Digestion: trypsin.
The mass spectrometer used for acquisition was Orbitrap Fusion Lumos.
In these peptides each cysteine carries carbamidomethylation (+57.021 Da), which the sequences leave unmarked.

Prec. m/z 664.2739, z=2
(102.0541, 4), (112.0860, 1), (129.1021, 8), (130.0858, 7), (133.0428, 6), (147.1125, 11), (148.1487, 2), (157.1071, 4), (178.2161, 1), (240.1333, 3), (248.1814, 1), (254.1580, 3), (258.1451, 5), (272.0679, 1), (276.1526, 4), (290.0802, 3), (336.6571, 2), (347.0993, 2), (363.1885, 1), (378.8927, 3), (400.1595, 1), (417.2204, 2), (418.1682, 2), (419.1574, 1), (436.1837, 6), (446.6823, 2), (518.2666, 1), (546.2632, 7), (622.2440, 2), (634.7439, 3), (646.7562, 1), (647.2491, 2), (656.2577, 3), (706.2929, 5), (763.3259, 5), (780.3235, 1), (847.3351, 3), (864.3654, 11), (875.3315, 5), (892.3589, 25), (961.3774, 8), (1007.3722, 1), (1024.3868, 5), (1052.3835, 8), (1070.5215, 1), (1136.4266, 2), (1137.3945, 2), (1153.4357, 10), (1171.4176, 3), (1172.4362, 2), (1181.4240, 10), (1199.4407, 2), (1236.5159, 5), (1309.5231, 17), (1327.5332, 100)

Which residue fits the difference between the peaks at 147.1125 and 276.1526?
Between the peaks lies a gap of 129.0401, matching glutamate (E), for which the residue mass is 129.0426.

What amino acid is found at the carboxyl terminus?
Lysine (K)

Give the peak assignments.
147.1125 (y1), 276.1526 (y2), 436.1837 (y3), 622.2440 (y5), 1171.4176 (y9), 254.1580 (b2), 417.2204 (b3), 546.2632 (b4), 706.2929 (b5), 763.3259 (b6), 892.3589 (b7), 446.6823 (b7^2), 1052.3835 (b8), 1181.4240 (b9), 129.1021 (y1-H2O), 130.0858 (y1-NH3), 258.1451 (y2-H2O), 418.1682 (y3-H2O), 419.1574 (y3-NH3), 1153.4357 (y9-H2O), 875.3315 (b7-NH3), 518.2666 (a4), 864.3654 (a7), 1024.3868 (a8), 1327.5332 (precursor), 347.0993 (internal ECG), 102.0541 (immonium E), 112.0860 (immonium R-NH3), 133.0428 (immonium C(cam))

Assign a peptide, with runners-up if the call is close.
RPYECGECEK
Assignment confidence: 99%

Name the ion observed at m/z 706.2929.
The signal at m/z 706.2929 is annotated b5: the first 5 residues (RPYEC), charge 1+.